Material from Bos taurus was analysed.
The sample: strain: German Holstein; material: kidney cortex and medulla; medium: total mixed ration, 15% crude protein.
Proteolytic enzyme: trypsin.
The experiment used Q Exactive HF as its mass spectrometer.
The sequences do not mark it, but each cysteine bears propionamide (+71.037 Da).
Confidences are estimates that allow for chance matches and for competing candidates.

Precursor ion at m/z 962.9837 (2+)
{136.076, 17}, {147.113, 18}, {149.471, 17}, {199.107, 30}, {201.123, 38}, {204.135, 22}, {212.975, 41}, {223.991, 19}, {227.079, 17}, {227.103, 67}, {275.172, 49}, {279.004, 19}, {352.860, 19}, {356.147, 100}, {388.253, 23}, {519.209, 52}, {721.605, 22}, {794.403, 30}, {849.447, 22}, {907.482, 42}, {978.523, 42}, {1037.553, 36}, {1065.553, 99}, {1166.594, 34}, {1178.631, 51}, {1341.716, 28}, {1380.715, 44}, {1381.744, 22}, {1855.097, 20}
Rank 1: DLPEEYLSAIYNEIAGK
Certainty: very high
Modified residues: none
Elemental formula: C87H133N19O30
Protein: Brefeldin A-inhibited guanine nucleotide-exchange protein 1 (ARFGEF1, O46382)
Location: 864-880
Measured neutral mass: 1923.953 Da
Residues whose order the peaks leave open: D1-E5, Y11-E13
Interpreted peaks: 136.076 (Y immonium), 147.113 (y_1), 199.107 (PE-CO internal), 201.123 (a_2), 204.135 (y_2), 227.103 (PE internal), 275.172 (y_3), 356.147 (PEE internal), 388.253 (y_4), 519.209 (PEEY internal), 794.403 (y_7), 907.482 (y_8), 978.523 (y_9), 1065.553 (y_10), 1178.631 (y_11), 1341.716 (y_12)